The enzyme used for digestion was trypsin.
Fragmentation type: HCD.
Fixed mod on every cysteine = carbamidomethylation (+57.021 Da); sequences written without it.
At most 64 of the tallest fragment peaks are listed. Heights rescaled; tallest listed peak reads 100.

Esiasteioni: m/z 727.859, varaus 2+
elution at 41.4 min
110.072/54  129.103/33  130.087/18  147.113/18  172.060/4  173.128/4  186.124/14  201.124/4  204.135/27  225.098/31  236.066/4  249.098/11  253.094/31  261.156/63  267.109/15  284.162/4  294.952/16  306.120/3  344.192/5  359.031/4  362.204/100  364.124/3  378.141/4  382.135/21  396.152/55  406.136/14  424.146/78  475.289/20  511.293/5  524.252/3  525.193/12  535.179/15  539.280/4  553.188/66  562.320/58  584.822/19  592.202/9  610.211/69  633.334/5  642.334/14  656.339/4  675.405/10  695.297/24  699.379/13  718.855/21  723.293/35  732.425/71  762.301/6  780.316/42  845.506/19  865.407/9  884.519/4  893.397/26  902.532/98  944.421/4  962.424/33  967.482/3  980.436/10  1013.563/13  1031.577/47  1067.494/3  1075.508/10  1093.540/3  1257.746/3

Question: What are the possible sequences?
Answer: (ac)-EDHEGLGISITGGK [99%]

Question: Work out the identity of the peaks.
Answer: 147.113 = y1 +K, 204.135 = y2 +G, 261.156 = y3 +G, 362.204 = y4 +T, 475.289 = y5 +I, 562.320 = y6 +S, 675.405 = y7 +I, 732.425 = y8 +G, 845.506 = y9 +L, 902.532 = y10 +G, 1031.577 = y11 +E, 584.822 = y12 2+ +H, 642.334 = y13 2+ +D, 172.060 = b1 +(ac)-E, 424.146 = b3 +DH, 553.188 = b4 +E, 610.211 = b5 +G, 723.293 = b6 +L, 780.316 = b7 +G, 893.397 = b8 +I, 980.436 = b9 +S, 129.103 = y1-H2O, 130.087 = y1-NH3, 186.124 = y2-H2O, 344.192 = y4-H2O, 884.519 = y10-H2O, 1013.563 = y11-H2O, 633.334 = y13-H2O 2+, 406.136 = b3-H2O, 535.179 = b4-H2O, 592.202 = b5-H2O, 762.301 = b7-H2O, 962.424 = b9-H2O, 1075.508 = b10-H2O, 396.152 = a3, 525.193 = a4, 695.297 = a6, 865.407 = a8, 718.855 = parent-H2O 2+, 173.128 = int. IS-CO, 201.124 = int. IS, 225.098 = int. DH-CO, 249.098 = int. HE-H2O, 253.094 = int. DH, 267.109 = int. HE, 364.124 = int. DHE-H2O, 382.135 = int. DHE, 110.072 = Imm-H

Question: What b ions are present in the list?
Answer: b1, b3, b4, b5, b6, b7, b8 and b9.

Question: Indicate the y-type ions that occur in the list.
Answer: y1, y2, y3, y4, y5, y6, y7, y8, y9, y10, y11, y12 and y13.